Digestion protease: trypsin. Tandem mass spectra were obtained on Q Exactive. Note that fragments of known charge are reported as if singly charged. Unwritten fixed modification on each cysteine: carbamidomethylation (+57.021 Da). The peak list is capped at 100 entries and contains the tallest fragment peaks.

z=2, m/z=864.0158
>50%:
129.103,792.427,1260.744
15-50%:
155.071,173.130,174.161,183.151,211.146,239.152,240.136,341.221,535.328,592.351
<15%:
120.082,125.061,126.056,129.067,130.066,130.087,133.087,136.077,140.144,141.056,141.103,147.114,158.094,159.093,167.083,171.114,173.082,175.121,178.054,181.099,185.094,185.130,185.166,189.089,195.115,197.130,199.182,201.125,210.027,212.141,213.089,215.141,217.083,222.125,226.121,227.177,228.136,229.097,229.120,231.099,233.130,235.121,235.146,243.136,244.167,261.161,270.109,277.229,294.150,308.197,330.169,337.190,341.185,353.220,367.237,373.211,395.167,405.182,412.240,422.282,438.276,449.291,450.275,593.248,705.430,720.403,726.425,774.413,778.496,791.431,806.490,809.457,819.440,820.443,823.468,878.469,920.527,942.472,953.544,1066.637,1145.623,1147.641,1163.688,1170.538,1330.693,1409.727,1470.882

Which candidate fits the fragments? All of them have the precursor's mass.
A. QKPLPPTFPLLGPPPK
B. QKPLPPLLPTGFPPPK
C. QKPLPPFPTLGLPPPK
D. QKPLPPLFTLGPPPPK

Select D (QKPLPPLFTLGPPPPK). The matched b and y ions number 8 for A, 9 for B, 8 for C and 13 for D.

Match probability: 99%
Peak identities:
  120.082 imm. F
  129.103 y1-H2O
  130.087 y1-NH3
  147.114 y1
  239.152 b2-H2O
  240.136 b2-NH3
  244.167 y2
  308.197 internal PLP
  337.190 b3-NH3
  341.221 y3
  438.276 y4
  449.291 b4-H2O
  450.275 b4-NH3
  535.328 y5
  592.351 y6
  705.430 y7
  806.490 y8
  953.544 y9
  1066.637 y10
  1163.688 y11
  1260.744 y12
  1470.882 y14